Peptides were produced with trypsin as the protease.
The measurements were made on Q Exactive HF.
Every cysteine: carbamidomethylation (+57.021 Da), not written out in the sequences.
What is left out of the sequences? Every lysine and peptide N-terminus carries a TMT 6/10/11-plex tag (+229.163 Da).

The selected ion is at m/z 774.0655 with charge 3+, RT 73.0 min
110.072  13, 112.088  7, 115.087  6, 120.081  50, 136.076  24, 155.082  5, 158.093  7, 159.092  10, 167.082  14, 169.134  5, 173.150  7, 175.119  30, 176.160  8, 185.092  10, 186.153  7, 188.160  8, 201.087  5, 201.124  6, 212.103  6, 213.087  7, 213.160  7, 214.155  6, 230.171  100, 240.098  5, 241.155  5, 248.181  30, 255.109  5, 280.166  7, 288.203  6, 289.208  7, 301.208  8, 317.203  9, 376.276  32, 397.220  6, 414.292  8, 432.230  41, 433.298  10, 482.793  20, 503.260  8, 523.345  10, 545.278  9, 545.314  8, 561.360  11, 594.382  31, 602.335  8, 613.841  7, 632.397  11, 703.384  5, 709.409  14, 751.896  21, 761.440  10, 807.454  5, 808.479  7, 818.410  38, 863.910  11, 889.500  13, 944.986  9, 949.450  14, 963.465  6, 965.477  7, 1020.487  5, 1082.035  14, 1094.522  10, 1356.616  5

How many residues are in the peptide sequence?
Number of residues: 16.

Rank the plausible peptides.
1. SDLGTDFEFDRVDAFK, secure, 99%

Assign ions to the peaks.
  230.17 tag ion
  120.08 imm F
  432.23 b2
  818.41 b6
  376.28 y1
  594.38 y3
  751.90 y10^2+
  482.79 y6^2+
  709.41 y4
  863.91 b13^2+
  523.35 y2
  1094.52 b8
  317.20 b1
  944.99 y14^2+
  545.31 b3
  602.34 b4
  965.48 b7
  613.84 y8^2+
  808.48 y5
  289.21 a1
  112.09 imm R-NH3
  1356.62 b10
  703.38 b5

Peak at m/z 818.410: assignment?
The peak at m/z 818.410 is b6: the first 6 residues (SDLGTD), charge 1+.

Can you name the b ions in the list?
b1, b2, b3, b4, b5, b6, b7, b8, b10 and b13.

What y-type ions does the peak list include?
y1, y2, y3, y4, y5, y6, y8, y10 and y14.

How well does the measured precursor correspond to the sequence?
With a calculated m/z of 774.0669, the error comes to -1.8 ppm.